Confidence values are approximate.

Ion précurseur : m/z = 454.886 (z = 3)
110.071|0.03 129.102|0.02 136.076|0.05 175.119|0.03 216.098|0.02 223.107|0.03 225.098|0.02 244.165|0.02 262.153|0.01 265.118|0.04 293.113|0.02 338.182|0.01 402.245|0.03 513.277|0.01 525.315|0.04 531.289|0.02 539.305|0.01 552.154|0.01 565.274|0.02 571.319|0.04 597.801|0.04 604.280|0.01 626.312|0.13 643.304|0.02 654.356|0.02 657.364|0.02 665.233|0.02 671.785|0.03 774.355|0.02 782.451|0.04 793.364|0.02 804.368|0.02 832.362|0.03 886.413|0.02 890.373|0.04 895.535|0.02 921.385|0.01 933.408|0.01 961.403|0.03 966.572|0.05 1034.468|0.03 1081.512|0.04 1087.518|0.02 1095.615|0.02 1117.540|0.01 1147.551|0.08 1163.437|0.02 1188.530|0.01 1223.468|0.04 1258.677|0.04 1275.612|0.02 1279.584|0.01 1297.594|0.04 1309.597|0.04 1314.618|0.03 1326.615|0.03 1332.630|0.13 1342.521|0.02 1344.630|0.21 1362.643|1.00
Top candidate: none found
Measured neutral mass: 1361.636 Da

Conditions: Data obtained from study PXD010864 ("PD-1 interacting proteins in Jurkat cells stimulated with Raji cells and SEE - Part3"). The sample was prepared from Homo sapiens. Recorded for this sample: strain: Jurkat T cells with Raji B cells; material: cell lysate; extract: Strep-Tactin affinity purification of PD-1 complexes. Protease used: trypsin. Run on Orbitrap Fusion Lumos. Fragment peaks have been charge-reduced to 1+ wherever their charge could be determined.